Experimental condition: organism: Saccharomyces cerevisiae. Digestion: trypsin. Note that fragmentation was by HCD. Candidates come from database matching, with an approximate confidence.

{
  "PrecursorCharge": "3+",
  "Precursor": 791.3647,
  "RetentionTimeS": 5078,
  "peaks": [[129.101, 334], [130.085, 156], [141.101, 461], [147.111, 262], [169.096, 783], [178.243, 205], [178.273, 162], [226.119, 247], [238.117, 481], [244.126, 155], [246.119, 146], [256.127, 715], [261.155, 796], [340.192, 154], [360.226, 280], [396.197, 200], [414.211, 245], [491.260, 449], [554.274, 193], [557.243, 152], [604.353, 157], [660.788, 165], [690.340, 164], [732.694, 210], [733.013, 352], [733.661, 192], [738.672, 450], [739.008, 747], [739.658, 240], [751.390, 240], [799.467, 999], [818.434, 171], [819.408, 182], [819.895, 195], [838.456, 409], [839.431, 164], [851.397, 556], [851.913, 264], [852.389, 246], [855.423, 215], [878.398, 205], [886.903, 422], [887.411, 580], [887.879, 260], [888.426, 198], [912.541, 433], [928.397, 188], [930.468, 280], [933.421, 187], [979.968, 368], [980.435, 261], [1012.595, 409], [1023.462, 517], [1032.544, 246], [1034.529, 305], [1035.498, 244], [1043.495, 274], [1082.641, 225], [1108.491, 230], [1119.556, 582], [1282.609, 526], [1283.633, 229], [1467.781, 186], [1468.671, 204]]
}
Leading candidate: GTPASWASM(+15.99)NAYSGHSFIMVNK
Estimated probability: 0.99
Mods: oxidation on M9; Chemical formula: C104H154N28O32S2; Theoretical neutral mass: 2371.0725 Da; Precursor mass error: -0.1 ppm; Matched intensity: 44%; Bonds covered: 14 of 21; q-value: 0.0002; Residues whose order the peaks leave open: G1-T2, S5-W6, S8-A11, G14-H15, S16-F17
Peak annotations:
  129.101 y1-18
  130.085 y1-17
  147.111 y1
  238.117 b3-18
  244.126 y2-17
  256.127 b3
  261.155 y2
  360.226 y3
  491.260 y4
  604.353 y5
  738.672 y20(3+)
  739.008 y20(3+) 13C
  838.456 y7
  851.397 y15(2+)
  878.398 y16-17(2+)
  886.903 y16(2+)
  887.411 y16(2+) 13C
  1023.462 y18(2+)
  1032.544 y9
  1119.556 y10
  1282.609 y11